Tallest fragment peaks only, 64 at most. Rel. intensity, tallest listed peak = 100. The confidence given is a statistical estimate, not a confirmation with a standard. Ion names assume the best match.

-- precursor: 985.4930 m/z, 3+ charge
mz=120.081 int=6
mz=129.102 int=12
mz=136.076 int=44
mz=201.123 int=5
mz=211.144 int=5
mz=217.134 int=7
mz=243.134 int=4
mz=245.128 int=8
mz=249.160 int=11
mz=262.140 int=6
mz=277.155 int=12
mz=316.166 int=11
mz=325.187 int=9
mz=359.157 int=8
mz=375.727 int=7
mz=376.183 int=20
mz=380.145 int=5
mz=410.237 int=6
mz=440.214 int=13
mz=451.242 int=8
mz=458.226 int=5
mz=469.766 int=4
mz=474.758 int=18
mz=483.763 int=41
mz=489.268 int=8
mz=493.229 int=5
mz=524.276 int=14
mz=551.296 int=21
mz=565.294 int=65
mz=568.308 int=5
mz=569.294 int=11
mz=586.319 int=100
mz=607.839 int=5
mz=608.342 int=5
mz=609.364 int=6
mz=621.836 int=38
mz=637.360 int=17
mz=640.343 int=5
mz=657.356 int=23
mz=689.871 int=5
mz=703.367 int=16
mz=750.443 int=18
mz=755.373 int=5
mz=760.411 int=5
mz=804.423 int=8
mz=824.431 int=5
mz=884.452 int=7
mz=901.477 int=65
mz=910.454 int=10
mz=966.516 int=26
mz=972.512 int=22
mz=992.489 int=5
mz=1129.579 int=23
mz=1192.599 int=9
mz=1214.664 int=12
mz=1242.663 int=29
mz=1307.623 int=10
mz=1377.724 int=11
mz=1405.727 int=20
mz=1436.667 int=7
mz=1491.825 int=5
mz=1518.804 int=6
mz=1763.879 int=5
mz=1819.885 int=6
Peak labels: 120.081: imm(F), 129.102: y1-H2O+, 136.076: imm(Y), 201.123: internal LS, 211.144: internal PL, 217.134: internal PF-CO, 243.134: internal LE, 245.128: internal PF, 249.160: internal YL-CO, 262.140: y2+, 277.155: internal YL, 316.166: internal APF, 325.187: internal PLN, 359.157: y3-NH3+, 375.727: b6++, 376.183: y3+, 380.145: internal SEY, 410.237: b7-H2O++, 440.214: internal YLY, 451.242: y8++, 474.758: b8-H2O++, 483.763: b8++, 489.268: y4+, 493.229: internal LSEY, 524.276: b4+, 565.294: b9++, 568.308: y5-H2O+, 569.294: y5-NH3+, 586.319: y5+, 609.364: a5+, 621.836: b10++, 637.360: b5+, 640.343: internal PFAPLN, 657.356: y6+, 703.367: b11++, 750.443: b6+, 804.423: y7+, 824.431: b13++, 884.452: y8-NH3+, 901.477: y8+, 910.454: b15++, 966.516: b8+, 972.512: y9+, 1129.579: b9+, 1192.599: y11+, 1214.664: a10+, 1242.663: b10+, 1307.623: y12+, 1405.727: b11+, 1436.667: y13+, 1518.804: b12+
Sequence: RMVHILSEYLYLEDGYAPFAPLNDK, probability 99%
Modifications: none
Molecular formula: C137H204N32O39S
Matched intensity: 91%
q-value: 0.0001
Neutral mass: 2953.457 Da
Stretches of unproven order: R1-H4, S7-E8, D24-K25

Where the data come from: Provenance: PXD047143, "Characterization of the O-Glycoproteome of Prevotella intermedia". This sample is of Prevotella intermedia ATCC 25611 = DSM 20706 origin. Sample conditions: strain: ATCC 25611. Proteins were subjected to digestion with trypsin. MS instrument: Orbitrap Fusion Lumos.